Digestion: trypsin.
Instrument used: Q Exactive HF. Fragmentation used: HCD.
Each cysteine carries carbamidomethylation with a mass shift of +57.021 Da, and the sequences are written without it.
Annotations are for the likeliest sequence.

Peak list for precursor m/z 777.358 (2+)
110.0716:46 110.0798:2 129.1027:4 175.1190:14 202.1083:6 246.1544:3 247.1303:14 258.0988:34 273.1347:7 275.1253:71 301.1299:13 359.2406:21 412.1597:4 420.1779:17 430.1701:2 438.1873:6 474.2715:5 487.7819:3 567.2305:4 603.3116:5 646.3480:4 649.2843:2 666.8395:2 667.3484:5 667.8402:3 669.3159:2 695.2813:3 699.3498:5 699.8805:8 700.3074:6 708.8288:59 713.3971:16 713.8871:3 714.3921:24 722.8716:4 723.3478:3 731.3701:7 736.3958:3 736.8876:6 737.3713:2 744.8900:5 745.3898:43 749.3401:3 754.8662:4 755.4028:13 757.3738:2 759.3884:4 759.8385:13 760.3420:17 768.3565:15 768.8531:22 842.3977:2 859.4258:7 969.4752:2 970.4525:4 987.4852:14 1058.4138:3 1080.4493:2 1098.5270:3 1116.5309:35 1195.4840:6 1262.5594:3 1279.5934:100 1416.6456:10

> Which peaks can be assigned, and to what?
110.0716,Imm-H
175.1190,y1
246.1544,y2
247.1303,a2
273.1347,int. HY-CO
275.1253,b2
301.1299,int. HY
359.2406,y3
412.1597,int. HYE-H2O
420.1779,b3-H2O
430.1701,int. HYE
438.1873,b3
474.2715,y4
567.2305,b4
603.3116,y5
695.2813,b5
700.3074,y11-NH3^2
708.8288,y11^2
731.3701,y6
768.3565,precursor-H2O^2
768.8531,precursor-NH3^2
842.3977,y7-NH3
859.4258,y7
969.4752,y8-H2O
970.4525,y8-NH3
987.4852,y8
1080.4493,b8
1098.5270,y9-H2O
1116.5309,y9
1195.4840,b9
1262.5594,y10-NH3
1279.5934,y10
1416.6456,y11

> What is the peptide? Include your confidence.
HHYEQQQEDLAR (prob. 0.99)

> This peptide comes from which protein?
Chromodomain-helicase-DNA-binding protein 5 (CHD5, Q8TDI0), residues 1326 to 1337 (shared; other genes: 2).